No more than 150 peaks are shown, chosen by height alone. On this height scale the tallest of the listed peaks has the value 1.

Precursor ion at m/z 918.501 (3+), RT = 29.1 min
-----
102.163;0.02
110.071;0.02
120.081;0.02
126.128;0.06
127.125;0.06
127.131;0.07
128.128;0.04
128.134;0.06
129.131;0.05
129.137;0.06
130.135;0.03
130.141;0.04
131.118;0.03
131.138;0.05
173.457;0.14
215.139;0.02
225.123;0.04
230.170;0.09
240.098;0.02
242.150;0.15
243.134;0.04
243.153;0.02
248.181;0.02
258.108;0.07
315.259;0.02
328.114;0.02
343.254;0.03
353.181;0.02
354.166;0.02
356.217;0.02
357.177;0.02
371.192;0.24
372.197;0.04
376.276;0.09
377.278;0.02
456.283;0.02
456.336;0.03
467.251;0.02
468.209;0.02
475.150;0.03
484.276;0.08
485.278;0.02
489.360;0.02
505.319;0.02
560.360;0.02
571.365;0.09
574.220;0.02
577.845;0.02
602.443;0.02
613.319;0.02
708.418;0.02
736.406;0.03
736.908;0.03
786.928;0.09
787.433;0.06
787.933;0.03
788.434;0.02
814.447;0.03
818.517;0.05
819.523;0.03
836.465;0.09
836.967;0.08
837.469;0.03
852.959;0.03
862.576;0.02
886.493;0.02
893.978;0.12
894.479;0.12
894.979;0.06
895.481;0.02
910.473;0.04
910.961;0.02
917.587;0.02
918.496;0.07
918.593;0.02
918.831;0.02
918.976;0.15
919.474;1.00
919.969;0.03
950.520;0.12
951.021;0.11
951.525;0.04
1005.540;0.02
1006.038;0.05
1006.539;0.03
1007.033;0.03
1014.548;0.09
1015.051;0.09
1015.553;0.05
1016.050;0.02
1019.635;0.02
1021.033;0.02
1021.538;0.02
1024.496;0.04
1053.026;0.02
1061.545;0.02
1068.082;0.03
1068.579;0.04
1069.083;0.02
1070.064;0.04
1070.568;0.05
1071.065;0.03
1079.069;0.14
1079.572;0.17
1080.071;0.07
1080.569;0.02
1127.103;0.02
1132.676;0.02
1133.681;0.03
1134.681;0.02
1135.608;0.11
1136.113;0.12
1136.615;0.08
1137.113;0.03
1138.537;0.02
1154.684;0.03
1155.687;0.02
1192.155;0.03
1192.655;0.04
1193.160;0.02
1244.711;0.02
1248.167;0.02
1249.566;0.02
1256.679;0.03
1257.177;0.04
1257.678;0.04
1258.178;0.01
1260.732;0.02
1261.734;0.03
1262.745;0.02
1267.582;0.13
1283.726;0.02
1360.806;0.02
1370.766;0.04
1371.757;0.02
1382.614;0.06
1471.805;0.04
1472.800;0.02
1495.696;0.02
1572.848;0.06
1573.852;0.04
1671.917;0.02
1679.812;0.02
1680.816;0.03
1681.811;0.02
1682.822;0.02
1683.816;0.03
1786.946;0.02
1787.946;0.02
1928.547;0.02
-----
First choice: IQEIIEQLDVTTSEYEK[TMT6plex]EK[TMT6plex] (prob. 0.99)
Modifications: a TMT 6/10/11-plex tag on K17 and a TMT 6/10/11-plex tag on K19
Matched intensity: 61%
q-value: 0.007
Source protein: 60 kDa heat shock protein, mitochondrial (HSPD1, P10809)
Residues: 371-389
Order taken from the database: I1-Q2, Y15-E16
Ions assigned: tag reporter 126.128 | tag reporter 127.125 | tag reporter 127.131 | tag reporter 128.128 | tag reporter 128.134 | tag reporter 129.131 | tag reporter 129.137 | tag reporter 130.135 | tag reporter 130.141 | tag reporter 131.138 | int. EI-CO 215.139 | b2-NH3 225.123 | intact tag 230.170 | int. QE-H2O 240.098 | b2 242.150 | int. EI 243.134 | b2 isotope 243.153 | int. QE 258.108 | b3-H2O 353.181 | b3-NH3 354.166 | int. EII 356.217 | int. QLD 357.177 | b3 371.192 | b3 isotope 372.197 | y1 376.276 | y1 isotope 377.278 | a4 456.283 | b4-NH3 467.251 | b4 484.276 | b4 isotope 485.278 | y2 505.319 | y5^2 577.845 | y8^2 736.406 | y8^2 isotope 736.908 | y9^2 786.928 | y9^2 isotope 787.433 | y9^2 2nd isotope 787.933 | y9^2 3rd isotope 788.434 | y10^2 836.465 | y10^2 isotope 836.967 | y10^2 2nd isotope 837.469 | y3 862.576 | y11^2 893.978 | y11^2 isotope 894.479 | y11^2 2nd isotope 894.979 | y11^2 3rd isotope 895.481 | prec^3 918.496 | prec^3 isotope 918.831 | y12^2 950.520 | y12^2 isotope 951.021 | y12^2 2nd isotope 951.525 | y13-H2O^2 1005.540 | y13-NH3^2 1006.038 | y13-NH3^2 isotope 1006.539 | y13-NH3^2 2nd isotope 1007.033 | y13^2 1014.548 | y13^2 isotope 1015.051 | y13^2 2nd isotope 1015.553 | y13^2 3rd isotope 1016.050 | y14-H2O^2 1070.064 | y14-H2O^2 isotope 1070.568 | y14-H2O^2 2nd isotope 1071.065 | y14^2 1079.069 | y14^2 isotope 1079.572 | y14^2 2nd isotope 1080.071 | y14^2 3rd isotope 1080.569 | y15-NH3^2 1127.103 | y15^2 1135.608 | y15^2 isotope 1136.113 | y15^2 2nd isotope 1136.615 | y15^2 3rd isotope 1137.113 | y5 1154.684 | y5 isotope 1155.687 | y16^2 1192.155 | y16^2 isotope 1192.655 | y16^2 2nd isotope 1193.160 | y17^2 1256.679 | y17^2 isotope 1257.177 | y17^2 2nd isotope 1257.678 | y17^2 3rd isotope 1258.178 | y6 1283.726 | y7 1370.766 | y8 1471.805 | y8 isotope 1472.800 | y9 1572.848 | y9 isotope 1573.852 | y10 1671.917 | y11 1786.946 | y11 isotope 1787.946

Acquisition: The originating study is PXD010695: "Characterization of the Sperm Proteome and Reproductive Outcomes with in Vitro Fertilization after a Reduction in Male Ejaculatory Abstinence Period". The sample material stems from Homo sapiens. Experimental condition: material: sperm from semen; clinical group: normal. The proteins were cleaved with trypsin. How were the spectra acquired? On Orbitrap Fusion, using HCD.